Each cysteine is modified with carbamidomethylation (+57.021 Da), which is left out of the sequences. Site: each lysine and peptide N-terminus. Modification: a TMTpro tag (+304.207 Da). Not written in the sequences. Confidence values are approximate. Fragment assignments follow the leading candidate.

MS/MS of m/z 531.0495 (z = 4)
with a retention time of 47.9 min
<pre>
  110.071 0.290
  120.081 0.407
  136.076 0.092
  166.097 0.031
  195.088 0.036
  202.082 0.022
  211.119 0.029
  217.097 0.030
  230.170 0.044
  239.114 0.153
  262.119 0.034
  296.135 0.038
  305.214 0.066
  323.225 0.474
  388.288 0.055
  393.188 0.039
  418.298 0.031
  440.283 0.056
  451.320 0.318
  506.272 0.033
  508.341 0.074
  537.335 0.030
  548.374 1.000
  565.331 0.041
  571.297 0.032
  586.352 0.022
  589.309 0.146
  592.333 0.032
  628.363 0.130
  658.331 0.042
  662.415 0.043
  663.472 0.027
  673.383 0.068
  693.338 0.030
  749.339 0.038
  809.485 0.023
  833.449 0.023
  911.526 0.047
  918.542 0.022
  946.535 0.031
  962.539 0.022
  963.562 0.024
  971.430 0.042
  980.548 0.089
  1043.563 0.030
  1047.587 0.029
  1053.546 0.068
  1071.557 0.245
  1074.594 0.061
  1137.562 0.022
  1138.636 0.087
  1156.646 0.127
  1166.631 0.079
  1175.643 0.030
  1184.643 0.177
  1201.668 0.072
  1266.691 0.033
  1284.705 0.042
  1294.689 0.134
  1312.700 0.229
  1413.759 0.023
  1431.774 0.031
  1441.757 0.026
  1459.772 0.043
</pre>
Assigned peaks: 110.071 = H immonium, 120.081 = F immonium, 262.119 = FN internal, 305.214 = tag ion, 451.320 = y1, 548.374 = y2, 662.415 = y3, 809.485 = y4, 911.526 = b6, 1043.563 = a7, 1053.546 = b7-H2O, 1071.557 = b7, 1156.646 = a8, 1166.631 = b8-H2O, 1184.643 = b8, 1284.705 = a9, 1294.689 = b9-H2O, 1312.700 = b9, 1431.774 = a10, 1441.757 = b10-H2O, 1459.772 = b10
Call: HTGPITCLQFNPK
Posterior probability: 99%
PTMs: only the fixed ones; Chemical formula: C83[13C]14H155N21[15N]4O25S; Theoretical neutral mass: 2120.1698 Da; Mass error: -0.4 ppm; Matched intensity: 58%; Cleavages seen: 7 of 12; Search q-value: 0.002; Order not fixed by the main ion series: H1-T6

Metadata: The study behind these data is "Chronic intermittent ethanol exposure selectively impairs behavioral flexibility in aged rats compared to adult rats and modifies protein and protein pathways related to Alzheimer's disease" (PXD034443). Sample organism: Rattus norvegicus. Sample details: material: hippocampus; time: young adult (8 weeks old at start); tmt mix: ethanol gavage and water gavage rats; fraction: 15. Digestion of the proteins employed trypsin. The instrument in this experiment was Q Exactive HF.